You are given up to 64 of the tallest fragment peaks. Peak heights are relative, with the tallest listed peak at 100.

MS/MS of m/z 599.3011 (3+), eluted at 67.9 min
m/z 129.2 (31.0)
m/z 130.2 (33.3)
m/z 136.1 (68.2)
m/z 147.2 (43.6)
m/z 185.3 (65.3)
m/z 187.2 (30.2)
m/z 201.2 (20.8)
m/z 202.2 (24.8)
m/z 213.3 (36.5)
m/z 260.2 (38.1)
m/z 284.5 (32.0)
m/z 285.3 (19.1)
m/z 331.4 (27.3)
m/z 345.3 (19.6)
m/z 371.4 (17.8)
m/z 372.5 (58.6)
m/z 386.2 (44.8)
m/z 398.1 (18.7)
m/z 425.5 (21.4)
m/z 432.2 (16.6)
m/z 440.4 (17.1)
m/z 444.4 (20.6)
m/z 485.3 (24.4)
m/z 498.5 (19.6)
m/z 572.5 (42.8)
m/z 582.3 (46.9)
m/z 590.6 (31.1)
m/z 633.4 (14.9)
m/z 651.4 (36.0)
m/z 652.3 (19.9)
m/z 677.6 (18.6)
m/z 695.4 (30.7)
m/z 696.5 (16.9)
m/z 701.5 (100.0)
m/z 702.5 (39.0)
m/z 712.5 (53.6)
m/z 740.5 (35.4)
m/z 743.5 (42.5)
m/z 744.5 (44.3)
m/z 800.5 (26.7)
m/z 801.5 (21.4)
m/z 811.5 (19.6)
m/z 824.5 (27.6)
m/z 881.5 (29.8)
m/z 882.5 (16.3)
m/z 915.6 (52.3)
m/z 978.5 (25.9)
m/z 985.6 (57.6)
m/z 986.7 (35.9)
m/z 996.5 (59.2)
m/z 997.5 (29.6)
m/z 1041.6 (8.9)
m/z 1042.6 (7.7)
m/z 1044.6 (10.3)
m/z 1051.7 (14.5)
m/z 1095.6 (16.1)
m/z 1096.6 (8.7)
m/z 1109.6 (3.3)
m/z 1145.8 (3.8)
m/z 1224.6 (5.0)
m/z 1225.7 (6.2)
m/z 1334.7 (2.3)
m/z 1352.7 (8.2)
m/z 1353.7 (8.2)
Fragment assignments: 147.2: y1 +K, 260.2: y2 +I, 331.4: y3 +A, 444.4: y4 +I, 572.5: y5 +Q, 701.5: y6 +E, 800.5: y7 +V, 915.6: y8 +D, 1044.6: y9 +E, 1145.8: y10 +T, 651.4: b5, 881.5: b7 +TE, 996.5: b8 +D, 1095.6: b9 +V, 1224.6: b10 +E, 1352.7: b11 +Q, 129.2: y1-H2O, 633.4: b5-H2O, 432.2: b7-H2O++, 978.5: b8-H2O, 1334.7: b11-H2O, 652.3: b5 iso1, 702.5: y6 iso1, 882.5: b7 iso1, 997.5: b8 iso1, 1096.6: b9 iso1, 1353.7: b11 iso1
Rank 1: (ac)-VHGWETEDVEQIAIK, probability 70%
Precursor neutral mass: 1794.881 Da

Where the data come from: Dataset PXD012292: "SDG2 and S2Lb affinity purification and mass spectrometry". The sample material stems from Arabidopsis thaliana. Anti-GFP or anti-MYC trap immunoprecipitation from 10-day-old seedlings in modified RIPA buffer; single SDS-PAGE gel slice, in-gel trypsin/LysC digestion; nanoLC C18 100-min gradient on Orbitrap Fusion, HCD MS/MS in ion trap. Conditions of this sample: material: seedlings; time: 10 days old. Digested with trypsin. Instrument: Orbitrap Fusion. MS2 resolution: low (0.5 m/z tolerance).